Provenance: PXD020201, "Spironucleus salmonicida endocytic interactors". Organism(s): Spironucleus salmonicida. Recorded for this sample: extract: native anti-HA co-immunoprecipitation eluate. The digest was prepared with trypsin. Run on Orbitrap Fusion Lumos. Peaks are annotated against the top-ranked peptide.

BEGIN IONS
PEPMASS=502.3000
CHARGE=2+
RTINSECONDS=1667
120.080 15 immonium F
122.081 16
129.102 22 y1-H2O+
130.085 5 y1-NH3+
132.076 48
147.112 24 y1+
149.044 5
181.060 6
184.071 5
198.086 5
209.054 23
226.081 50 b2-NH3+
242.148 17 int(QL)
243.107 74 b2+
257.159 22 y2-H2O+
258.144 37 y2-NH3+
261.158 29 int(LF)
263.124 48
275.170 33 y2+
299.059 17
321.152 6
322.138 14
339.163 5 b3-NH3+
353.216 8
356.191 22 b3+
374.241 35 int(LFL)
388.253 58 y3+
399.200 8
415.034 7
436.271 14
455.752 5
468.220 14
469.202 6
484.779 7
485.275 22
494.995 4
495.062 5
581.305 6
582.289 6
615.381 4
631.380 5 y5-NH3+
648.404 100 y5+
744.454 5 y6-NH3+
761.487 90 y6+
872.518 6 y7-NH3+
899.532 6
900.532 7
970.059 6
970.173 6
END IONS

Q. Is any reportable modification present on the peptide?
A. Modifications to report: none.

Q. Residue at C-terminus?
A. K, lysine.

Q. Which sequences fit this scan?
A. NQLFLLQK
P(correct): 99%

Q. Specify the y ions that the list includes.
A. y1, y2, y3, y5 and y6.

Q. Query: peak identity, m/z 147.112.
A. The peak at m/z 147.112 belongs to y1+, i.e. the last residue (K), charge 1+.

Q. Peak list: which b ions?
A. b2 and b3.

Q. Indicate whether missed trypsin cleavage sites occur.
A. No.